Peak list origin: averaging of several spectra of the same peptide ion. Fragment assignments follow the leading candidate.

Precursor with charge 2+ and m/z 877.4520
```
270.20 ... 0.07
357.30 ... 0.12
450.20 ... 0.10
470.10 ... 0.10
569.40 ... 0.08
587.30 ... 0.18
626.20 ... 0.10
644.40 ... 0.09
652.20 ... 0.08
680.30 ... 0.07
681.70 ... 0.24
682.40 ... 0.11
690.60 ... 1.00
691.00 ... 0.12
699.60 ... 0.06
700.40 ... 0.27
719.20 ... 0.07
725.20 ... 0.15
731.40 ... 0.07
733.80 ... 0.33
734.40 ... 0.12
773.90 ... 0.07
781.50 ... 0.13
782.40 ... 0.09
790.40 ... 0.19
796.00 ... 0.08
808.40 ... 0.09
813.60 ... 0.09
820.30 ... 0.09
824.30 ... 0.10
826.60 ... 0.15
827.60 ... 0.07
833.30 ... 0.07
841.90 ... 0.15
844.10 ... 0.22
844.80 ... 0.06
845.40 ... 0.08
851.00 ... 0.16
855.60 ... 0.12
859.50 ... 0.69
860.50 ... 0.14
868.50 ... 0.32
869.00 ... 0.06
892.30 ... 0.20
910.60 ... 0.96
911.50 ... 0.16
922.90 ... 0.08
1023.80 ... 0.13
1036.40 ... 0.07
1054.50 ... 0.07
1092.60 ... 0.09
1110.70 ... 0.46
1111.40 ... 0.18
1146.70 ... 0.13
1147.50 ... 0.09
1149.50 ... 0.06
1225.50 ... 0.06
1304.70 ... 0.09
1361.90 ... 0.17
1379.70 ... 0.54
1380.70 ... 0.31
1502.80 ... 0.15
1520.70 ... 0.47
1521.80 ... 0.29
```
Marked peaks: 450.20 (y4), 587.30 (y5), 700.40 (y6), 813.60 (y7), 910.60 (y8), 1023.80 (y9), 1110.70 (y10), 1225.50 (y11), 1379.70 (y13), 690.60 (y13 2+), 733.80 (y14 2+), 790.40 (y15 2+), 644.40 (b7), 731.40 (b8), 1054.50 (b11), 1304.70 (b13), 1520.70 (b15), 569.40 (y5-H2O), 682.40 (y6-H2O), 1092.60 (y10-H2O), 270.20 (b3-H2O), 357.30 (b4-H2O), 626.20 (b7-H2O), 1036.40 (b11-H2O), 1149.50 (b12-H2O), 1502.80 (b15-H2O), 868.50 (p-H2O 2+), 911.50 (y8 isotope), 1380.70 (y13 isotope), 1521.80 (b15 isotope)
Best match: SSLSPGDSLPILHTDSK (confident)
Mods: none
Bonds covered: 12 of 16
Protein's organism: Schizosaccharomyces pombe
Residues the ladder does not order: P5-G6, T14-D15, S16-K17

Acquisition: The material is from Schizosaccharomyces pombe. The spectra were recorded with CID fragmentation. Fragments were measured at unit resolution, so match them within 0.5 m/z.